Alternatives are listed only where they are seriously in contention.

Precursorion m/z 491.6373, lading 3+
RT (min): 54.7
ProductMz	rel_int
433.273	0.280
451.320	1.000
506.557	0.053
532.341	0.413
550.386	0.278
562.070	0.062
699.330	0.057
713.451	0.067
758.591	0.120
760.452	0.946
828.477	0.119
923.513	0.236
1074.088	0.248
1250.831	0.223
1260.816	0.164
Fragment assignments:
451.320	y1
550.386	y2
713.451	y3
828.477	y4
433.273	b1
532.341	b2
760.452	b4
923.513	b5
Best match: (tmtpro)-QVLDYVK(tmtpro) [firm, 99%]
Modified residues: a TMTpro tag on the N-terminus and a TMTpro tag on K7; Intensity explained: 78%; Backbone bonds with an ion: 6 of 6; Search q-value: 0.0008; Protein match: FERM, ARHGEF and pleckstrin domain-containing protein 1 (FARP1, Q9Y4F1); Residues whose order the peaks leave open: none

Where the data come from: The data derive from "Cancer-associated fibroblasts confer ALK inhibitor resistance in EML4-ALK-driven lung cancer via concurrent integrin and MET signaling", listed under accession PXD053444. The origin of the sample is Homo sapiens. Conditions of this sample: run type: fraction series; extract: whole proteome (no phospho-enrichment); tmt channels: vehicle (DMSO) or ALK inhibitor (AL1), monoculture or coculture with fibroblasts, 4 replicates each; fraction: 18. The protease used was trypsin. Spectra from Q Exactive.